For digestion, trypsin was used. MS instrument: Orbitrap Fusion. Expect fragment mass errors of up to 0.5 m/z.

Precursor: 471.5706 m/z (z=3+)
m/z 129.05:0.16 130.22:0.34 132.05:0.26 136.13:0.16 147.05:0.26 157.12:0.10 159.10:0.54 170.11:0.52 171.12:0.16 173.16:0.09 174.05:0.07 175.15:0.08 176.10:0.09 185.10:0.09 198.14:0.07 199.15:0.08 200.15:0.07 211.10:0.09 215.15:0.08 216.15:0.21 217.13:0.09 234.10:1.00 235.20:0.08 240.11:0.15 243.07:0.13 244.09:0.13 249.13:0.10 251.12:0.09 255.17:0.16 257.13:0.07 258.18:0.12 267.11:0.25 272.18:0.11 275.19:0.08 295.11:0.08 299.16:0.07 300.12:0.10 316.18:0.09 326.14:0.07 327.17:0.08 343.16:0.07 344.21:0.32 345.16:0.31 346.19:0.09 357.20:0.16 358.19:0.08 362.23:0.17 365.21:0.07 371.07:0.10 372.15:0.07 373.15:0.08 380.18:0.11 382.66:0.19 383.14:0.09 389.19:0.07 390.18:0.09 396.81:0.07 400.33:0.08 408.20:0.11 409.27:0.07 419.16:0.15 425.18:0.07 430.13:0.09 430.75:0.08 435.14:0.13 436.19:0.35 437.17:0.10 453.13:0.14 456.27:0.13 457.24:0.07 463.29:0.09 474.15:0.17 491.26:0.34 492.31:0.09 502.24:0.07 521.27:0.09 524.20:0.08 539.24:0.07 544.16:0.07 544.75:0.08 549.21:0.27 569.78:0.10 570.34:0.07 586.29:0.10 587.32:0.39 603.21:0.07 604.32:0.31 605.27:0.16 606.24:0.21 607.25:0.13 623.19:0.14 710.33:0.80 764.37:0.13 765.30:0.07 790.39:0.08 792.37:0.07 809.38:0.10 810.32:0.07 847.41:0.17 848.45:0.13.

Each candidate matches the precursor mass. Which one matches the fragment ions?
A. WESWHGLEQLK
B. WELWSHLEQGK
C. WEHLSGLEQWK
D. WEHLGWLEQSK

D, namely WEHLGWLEQSK. Matched b and y fragment ions: 5 for A, 5 for B, 7 for C and 12 for D.

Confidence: firm
Identified fragments:
ion	m/z
y1-H2O	129.05
y1	147.05
immonium W	159.10
y2-H2O	216.15
y2	234.10
b2	316.18
y3-H2O	344.21
y3	362.23
a3	425.18
b3-H2O	435.14
b3	453.13
y4	491.26
y4+i	492.31
y9^2 or b4-NH3	549.21
y5	604.32
y5+i	605.27
b5	623.19
y6	790.39
b6	809.38
y7	847.41